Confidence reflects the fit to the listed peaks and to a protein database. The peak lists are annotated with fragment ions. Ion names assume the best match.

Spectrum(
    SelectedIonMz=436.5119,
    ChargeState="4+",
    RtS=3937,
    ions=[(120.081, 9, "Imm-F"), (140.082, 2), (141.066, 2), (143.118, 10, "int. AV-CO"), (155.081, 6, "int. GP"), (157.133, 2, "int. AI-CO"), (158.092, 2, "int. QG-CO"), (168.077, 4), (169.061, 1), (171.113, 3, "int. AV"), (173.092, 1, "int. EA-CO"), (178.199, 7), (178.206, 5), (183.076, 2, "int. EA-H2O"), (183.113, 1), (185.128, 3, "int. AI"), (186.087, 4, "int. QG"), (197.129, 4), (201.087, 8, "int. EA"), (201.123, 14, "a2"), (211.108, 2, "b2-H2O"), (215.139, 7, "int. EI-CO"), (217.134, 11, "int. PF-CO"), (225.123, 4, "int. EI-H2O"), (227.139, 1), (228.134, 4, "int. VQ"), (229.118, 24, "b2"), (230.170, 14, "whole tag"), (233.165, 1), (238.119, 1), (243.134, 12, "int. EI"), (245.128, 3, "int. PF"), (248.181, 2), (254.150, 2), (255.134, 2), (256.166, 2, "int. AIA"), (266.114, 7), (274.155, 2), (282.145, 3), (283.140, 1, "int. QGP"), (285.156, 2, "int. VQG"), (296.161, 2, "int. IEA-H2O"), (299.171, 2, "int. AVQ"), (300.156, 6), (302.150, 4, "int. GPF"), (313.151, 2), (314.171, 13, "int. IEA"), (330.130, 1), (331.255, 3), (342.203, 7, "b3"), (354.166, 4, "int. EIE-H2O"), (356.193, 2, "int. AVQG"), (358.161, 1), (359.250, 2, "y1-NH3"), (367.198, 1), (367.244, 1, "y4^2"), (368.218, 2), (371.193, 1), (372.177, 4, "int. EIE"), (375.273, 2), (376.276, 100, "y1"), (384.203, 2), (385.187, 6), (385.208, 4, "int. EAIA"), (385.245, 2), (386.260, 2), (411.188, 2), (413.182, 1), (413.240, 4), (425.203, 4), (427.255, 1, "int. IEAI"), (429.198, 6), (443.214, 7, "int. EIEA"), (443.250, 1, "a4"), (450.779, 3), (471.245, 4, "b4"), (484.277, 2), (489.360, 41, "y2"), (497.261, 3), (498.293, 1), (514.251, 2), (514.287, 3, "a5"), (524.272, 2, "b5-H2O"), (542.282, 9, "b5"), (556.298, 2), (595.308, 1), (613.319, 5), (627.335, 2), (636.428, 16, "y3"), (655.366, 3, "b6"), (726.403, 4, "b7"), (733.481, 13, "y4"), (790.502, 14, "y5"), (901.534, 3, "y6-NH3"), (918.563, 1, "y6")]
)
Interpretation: VEIEAIAVQGPFIK(tmt)
Probability: 99%
Modified residues: a TMT 6/10/11-plex tag on K14
Molecular formula: C79[13C]4H136N17[15N]O22
Theoretical neutral mass: 1742.0181 Da
Explained intensity: 78%
Bond coverage: 12 of 13
Protein: 2-iminobutanoate/2-iminopropanoate deaminase (Rida, P52760)
Species: Mus musculus
Observed mass: 1742.018 Da

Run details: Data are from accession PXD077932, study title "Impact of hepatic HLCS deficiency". The sample was taken from Mus musculus. The protease used was trypsin. The spectra come from Orbitrap Fusion Lumos, and fragmentation was by HCD.